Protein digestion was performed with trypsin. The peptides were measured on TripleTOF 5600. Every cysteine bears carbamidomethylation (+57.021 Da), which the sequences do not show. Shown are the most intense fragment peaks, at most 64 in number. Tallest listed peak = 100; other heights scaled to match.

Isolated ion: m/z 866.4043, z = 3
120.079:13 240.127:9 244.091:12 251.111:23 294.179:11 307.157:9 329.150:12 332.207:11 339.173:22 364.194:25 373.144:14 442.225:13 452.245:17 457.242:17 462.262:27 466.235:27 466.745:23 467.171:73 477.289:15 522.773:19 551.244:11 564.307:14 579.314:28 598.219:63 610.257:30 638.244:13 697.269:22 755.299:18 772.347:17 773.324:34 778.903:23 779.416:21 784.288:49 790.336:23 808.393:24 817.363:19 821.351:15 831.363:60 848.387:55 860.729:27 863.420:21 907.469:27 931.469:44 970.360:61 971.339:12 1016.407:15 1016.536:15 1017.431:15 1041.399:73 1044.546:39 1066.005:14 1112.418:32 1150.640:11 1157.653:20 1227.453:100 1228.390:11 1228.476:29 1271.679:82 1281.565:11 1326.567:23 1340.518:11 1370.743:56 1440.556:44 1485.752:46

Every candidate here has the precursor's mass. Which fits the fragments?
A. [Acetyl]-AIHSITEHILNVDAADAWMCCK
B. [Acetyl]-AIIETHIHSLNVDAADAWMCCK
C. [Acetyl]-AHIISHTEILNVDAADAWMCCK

C.

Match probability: 99%
Annotation: 1227.453 [y10], 1271.679 [b11], 467.171 [y3], 1041.399 [y8], 598.219 [y4], 970.360 [y7], 1370.743 [b12], 784.288 [y5], 1485.752 [b13], 931.469 [b8], 1440.556 [y12], 1044.546 [b9], 1112.418 [y9], 579.314 [b10++], 907.469 [b17++], 466.235 [b8++], 860.729 [prec-NH3+++], 364.194 [b3], 778.903 [b14++], 251.111 [b2], 863.420 [b16-NH3++], 1157.653 [b10], 522.773 [b9++], 477.289 [b4], 1017.431 [y17++], 564.307 [b5], 1066.005 [b19++], 442.225 [internal LNVD]